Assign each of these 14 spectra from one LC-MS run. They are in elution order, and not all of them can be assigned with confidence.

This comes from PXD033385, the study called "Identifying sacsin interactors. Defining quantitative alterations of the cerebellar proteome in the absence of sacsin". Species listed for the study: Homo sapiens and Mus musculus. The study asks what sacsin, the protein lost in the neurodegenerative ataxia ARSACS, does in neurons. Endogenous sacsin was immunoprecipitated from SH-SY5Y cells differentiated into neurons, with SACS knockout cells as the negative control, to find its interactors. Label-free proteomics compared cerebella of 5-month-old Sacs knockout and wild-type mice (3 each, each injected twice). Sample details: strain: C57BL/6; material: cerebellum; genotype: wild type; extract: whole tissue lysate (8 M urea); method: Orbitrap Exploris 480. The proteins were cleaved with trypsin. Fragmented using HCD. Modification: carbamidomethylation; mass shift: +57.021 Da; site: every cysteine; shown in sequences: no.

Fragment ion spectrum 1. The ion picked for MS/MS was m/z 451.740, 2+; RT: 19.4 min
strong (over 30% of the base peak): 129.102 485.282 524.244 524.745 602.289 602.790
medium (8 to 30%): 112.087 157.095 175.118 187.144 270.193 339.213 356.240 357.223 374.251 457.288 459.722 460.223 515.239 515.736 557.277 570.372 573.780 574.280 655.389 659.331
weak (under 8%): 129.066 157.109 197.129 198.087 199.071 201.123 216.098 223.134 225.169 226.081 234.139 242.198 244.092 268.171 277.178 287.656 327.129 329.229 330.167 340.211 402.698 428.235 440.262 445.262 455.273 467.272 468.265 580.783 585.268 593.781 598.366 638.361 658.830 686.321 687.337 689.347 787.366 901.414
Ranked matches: no confident match

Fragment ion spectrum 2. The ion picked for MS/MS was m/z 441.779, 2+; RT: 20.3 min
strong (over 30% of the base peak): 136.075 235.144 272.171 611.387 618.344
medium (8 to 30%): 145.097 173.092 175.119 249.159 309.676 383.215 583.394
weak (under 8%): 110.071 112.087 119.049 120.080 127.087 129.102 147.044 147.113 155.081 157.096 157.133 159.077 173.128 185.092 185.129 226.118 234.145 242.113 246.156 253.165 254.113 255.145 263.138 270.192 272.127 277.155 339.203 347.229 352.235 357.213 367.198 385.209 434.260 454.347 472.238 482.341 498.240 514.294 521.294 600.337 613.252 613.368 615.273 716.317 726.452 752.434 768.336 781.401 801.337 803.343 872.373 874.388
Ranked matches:
1. LRVIEPR (moderate, 75%)
Ion assignments: 272.171 -> y2; 611.387 -> b5; 175.119 -> y1; 583.394 -> a5; 253.165 -> b2-NH3; 613.368 -> y5; 255.145 -> y2-NH3; 752.434 -> y6-NH3; 482.341 -> b4; 112.087 -> Imm-R-NH3; 270.192 -> b2; 514.294 -> y4; 454.347 -> a4; 352.235 -> b3-NH3
Likely interfering peptide: VYPSSLSK, 2+, precursor 440.74. Ions: 147.113 -> y1; 234.145 -> y2; 263.138 -> b2; 347.229 -> y3; 434.260 -> y4; 521.294 -> y5; 618.344 -> y6

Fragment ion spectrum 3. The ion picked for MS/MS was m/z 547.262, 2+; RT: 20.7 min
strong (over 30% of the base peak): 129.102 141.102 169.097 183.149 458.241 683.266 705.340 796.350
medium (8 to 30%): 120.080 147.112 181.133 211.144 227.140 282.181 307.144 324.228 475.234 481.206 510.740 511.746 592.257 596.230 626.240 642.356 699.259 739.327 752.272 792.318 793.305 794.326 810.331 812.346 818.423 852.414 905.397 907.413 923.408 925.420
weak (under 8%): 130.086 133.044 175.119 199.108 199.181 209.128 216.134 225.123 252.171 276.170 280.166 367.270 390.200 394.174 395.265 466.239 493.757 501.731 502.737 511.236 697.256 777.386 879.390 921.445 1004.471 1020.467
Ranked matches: no reliable match

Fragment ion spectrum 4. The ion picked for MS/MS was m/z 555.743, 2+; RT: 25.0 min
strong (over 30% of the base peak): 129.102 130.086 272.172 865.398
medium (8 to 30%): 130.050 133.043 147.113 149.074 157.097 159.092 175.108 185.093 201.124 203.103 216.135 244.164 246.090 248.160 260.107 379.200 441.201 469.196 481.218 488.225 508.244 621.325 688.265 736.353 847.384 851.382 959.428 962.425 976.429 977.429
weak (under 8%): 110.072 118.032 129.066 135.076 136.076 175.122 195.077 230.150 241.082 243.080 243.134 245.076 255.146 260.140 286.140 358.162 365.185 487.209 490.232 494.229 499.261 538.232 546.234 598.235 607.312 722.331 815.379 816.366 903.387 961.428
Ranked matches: unidentified

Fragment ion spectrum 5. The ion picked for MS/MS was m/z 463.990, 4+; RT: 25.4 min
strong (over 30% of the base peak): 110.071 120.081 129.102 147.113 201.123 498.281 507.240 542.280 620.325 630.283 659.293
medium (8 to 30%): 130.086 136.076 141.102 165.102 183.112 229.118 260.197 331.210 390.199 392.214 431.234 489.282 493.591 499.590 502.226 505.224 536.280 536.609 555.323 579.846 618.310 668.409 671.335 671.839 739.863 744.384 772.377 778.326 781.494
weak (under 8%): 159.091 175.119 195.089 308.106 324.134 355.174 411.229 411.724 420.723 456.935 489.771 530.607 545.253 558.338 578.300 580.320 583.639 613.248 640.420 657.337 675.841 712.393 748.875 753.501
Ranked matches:
1. DLQTREDIRNAAWHK (low, 60%)
Ion assignments: 201.123 -> a2; 498.281 -> y8++; 147.113 -> y1; 110.071 -> Imm-H; 542.280 -> y13+++; 620.325 -> y10++; 129.102 -> y1-H2O; 130.086 -> y1-NH3; 499.590 -> y12+++; 502.226 -> internal TRED; 229.118 -> b2; 748.875 -> y12++; 489.771 -> y8-NH3++; 159.091 -> Imm-W; 355.174 -> y6-NH3++
Likely interfering peptide: ERVCNLIDSGTK, 3+, precursor 464.57. Ions: 392.214 -> y4; 507.240 -> y5; 659.293 -> b5; 772.377 -> b6

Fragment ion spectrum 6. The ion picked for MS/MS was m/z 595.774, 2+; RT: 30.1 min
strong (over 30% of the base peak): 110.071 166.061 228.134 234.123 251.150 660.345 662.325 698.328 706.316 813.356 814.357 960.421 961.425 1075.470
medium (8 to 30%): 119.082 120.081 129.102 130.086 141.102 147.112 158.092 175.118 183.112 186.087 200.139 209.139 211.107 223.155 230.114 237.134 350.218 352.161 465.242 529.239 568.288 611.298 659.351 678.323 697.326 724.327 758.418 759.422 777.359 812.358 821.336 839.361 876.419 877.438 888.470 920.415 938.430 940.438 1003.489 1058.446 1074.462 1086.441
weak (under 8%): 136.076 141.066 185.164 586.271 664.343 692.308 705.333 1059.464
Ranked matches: unidentified

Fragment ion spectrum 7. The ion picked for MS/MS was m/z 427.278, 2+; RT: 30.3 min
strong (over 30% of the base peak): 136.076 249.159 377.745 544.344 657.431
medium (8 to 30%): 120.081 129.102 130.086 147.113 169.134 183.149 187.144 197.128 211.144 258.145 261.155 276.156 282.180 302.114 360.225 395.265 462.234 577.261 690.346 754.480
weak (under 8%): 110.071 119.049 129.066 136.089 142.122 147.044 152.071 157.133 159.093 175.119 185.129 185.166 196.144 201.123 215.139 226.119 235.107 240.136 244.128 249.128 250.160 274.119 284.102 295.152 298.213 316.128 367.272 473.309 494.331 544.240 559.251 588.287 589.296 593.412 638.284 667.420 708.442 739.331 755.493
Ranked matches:
1. VPLAIVNK (very high, 98%)
PTMs: none
Ion assignments: 377.745 -> y7++; 544.344 -> y5; 657.431 -> y6; 147.113 -> y1; 129.102 -> y1-H2O; 754.480 -> y7; 169.134 -> a2; 197.128 -> b2; 261.155 -> y2; 360.225 -> y3; 130.086 -> y1-NH3; 395.265 -> internal PLAI; 282.180 -> internal PLA; 473.309 -> y4; 494.331 -> b5; 298.213 -> internal LAI; 244.128 -> y2-NH3

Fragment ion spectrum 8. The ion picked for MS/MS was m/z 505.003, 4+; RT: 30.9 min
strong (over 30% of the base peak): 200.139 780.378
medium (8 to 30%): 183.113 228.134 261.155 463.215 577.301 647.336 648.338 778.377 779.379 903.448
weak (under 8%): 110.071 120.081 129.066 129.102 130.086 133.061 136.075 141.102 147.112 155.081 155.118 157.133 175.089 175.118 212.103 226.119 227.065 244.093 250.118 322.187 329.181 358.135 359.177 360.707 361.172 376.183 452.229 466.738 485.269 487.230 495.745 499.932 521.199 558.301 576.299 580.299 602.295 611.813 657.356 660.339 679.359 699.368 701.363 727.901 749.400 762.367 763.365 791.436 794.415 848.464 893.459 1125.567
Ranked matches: unassigned
Part of the spectrum fits: VKQDMPPPGGYGPIDYKR, 4+, precursor 505.26. Ions: 175.118 -> y1; 602.295 -> b5; 791.436 -> y6; 848.464 -> y7; 893.459 -> b8; 1125.567 -> y10

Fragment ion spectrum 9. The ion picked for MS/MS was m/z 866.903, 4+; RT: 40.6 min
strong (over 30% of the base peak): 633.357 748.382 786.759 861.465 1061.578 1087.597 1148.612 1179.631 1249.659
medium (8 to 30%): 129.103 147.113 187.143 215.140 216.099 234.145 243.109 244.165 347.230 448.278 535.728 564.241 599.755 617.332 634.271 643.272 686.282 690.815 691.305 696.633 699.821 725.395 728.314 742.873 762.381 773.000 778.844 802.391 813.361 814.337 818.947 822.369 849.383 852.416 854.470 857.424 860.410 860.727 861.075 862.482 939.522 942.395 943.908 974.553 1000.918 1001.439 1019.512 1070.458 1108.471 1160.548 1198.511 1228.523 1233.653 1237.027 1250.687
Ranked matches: not identified

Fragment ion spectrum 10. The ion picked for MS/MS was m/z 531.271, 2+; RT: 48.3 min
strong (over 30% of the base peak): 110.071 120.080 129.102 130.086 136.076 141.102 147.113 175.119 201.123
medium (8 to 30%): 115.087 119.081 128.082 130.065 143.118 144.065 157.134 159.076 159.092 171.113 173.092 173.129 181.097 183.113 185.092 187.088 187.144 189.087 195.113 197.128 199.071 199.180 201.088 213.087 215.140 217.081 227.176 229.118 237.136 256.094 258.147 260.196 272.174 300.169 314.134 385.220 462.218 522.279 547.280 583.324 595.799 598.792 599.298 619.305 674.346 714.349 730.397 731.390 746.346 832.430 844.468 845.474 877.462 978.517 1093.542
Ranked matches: no confident match
Part of the spectrum fits: IWTPDTFFHNGKK, 3+, precursor 530.94. Ions: 147.113 -> y1; 300.169 -> b2; 714.349 -> b6; 730.397 -> y6; 877.462 -> y7; 978.517 -> y8; 1093.542 -> y9

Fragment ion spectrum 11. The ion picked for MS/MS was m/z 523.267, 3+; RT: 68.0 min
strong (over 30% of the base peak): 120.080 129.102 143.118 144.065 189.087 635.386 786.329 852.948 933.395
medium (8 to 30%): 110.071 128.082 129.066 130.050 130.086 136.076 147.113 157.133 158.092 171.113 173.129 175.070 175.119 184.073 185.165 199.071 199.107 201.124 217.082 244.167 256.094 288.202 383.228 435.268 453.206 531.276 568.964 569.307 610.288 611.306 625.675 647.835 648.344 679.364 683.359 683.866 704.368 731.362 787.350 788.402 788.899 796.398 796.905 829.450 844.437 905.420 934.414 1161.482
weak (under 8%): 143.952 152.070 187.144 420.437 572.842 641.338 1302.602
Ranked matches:
1. DSSREPGGFLSFLR (high, 85%)
PTMs: none
Source protein: Ankyrin-1 (Ank1, Q02357)
Ion assignments: 120.080 -> Imm-F; 933.395 -> b9; 635.386 -> y5; 786.329 -> b8; 175.119 -> y1; 683.866 -> y12++ 13C; 683.359 -> y12++; 288.202 -> y2; 435.268 -> y3; 175.070 -> a2; 158.092 -> y1-NH3

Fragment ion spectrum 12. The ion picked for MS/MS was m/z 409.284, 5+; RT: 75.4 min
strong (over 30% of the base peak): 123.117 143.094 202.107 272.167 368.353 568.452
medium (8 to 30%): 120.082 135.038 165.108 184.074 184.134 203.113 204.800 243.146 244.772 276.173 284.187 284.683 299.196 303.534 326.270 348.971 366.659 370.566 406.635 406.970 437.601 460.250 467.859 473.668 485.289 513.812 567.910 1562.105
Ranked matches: no reliable match

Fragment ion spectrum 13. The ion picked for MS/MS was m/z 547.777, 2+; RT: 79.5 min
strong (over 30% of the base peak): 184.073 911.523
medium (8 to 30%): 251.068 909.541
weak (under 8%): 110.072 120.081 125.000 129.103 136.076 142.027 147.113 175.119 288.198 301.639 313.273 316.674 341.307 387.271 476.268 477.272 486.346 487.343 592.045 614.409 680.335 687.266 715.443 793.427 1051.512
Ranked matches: unidentified

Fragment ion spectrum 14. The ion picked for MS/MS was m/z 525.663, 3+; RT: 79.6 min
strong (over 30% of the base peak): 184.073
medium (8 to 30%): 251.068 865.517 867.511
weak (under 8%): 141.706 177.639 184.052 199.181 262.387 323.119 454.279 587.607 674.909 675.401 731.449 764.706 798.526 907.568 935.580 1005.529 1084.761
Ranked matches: no reliable match